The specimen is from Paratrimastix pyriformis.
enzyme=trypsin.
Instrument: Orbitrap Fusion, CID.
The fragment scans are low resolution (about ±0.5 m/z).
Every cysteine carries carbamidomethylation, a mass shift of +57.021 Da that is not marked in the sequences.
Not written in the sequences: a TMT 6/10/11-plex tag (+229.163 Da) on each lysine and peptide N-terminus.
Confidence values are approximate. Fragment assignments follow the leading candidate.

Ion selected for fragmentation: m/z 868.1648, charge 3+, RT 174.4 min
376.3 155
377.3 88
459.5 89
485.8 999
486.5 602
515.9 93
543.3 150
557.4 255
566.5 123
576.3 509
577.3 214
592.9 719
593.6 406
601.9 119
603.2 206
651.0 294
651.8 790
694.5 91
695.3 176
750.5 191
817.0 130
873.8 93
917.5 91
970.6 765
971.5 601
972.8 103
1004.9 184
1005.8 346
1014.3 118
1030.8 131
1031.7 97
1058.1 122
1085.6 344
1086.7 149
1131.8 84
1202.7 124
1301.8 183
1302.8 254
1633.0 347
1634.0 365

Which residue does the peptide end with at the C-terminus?
K = lysine.

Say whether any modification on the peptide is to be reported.
No reportable modification.

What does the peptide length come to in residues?
A total of 20 residues.

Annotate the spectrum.
y1: 376.3
y3: 576.3
y6: 873.8
y7: 970.6
y7^2+: 485.8
y8: 1085.6
b6: 917.5
b6^2+: 459.5
b7: 1030.8
b7^2+: 515.9
b8: 1131.8
b8^2+: 566.5
b9: 1202.7
b9^2+: 601.9
b11^2+: 695.3
b13: 1633.0
b13^2+: 817.0
b17^2+: 1014.3
b12-18^2+: 750.5
b3-18 or y8^2+: 543.3
y10^2+ or b10^2+: 651.8
y10 or b10: 1301.8
y3 isotope: 577.3
y7 isotope: 971.5
b7 isotope: 1031.7
y8 isotope: 1086.7
b13 isotope: 1634.0

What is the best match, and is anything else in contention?
AIFDQLITAVSEDPPSISIK (99%)